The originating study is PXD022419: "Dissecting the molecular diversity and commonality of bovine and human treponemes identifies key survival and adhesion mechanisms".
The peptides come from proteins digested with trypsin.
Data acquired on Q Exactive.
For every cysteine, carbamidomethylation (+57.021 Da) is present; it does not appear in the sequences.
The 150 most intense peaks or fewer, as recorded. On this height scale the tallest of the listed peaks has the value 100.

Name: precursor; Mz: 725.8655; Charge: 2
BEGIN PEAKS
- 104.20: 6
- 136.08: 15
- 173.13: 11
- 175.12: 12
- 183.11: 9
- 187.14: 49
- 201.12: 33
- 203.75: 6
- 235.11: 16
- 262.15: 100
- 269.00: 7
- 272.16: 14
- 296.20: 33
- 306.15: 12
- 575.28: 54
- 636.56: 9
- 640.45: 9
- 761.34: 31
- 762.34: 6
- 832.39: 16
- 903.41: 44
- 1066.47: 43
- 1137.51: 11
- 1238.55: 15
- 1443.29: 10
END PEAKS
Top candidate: ISLAYAAGEPTDSR
Confidence: secure
Calculated monoisotopic mass: 1449.7100 Da | Backbone bonds with an ion: 9 of 13 | Precursor neutral mass: 1449.716 Da
Explained peaks: 136.08 -> Y immonium, 173.13 -> a2+, 175.12 -> y1+, 183.11 -> b2-H2O+, 201.12 -> b2+, 235.11 -> AY internal, 262.15 -> y2+, 272.16 -> SLA internal, 296.20 -> b3-H2O+, 306.15 -> AYA internal, 575.28 -> y5+, 761.34 -> y7+, 762.34 -> y7+ isotope, 832.39 -> y8+, 903.41 -> y9+, 1066.47 -> y10+, 1137.51 -> y11+